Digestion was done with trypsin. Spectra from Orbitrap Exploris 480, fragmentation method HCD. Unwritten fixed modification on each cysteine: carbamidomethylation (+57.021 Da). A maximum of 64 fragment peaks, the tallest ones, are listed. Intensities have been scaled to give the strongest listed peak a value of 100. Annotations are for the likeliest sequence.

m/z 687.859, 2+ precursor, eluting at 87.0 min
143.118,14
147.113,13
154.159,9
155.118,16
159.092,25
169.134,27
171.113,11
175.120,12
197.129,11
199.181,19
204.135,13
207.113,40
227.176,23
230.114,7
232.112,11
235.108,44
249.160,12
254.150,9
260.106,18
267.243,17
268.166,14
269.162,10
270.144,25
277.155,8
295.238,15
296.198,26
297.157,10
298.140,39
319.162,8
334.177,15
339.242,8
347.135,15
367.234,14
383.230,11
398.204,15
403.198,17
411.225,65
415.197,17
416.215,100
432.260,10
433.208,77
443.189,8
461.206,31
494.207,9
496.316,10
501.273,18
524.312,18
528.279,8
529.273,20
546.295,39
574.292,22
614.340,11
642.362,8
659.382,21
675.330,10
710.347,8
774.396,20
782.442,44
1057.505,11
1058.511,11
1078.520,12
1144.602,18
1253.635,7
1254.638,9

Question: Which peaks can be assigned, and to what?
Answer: y(1) +K 147.113, y(2) +G 204.135, y(3) +N[+0.9840] 319.162, y(4) +P 416.215, y(8) 782.442, b(2) +AY 235.108, b(3) +V 334.177, b(4) +C 494.207, y(4)-H2O 398.204, a(2) 207.113, int GVP 254.150, int PLG 268.166, int VPLG 367.234

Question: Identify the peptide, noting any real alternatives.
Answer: AYVCVPLGVPN[+0.9840]GK
Chance of being right: 0.98
Not ruled out: none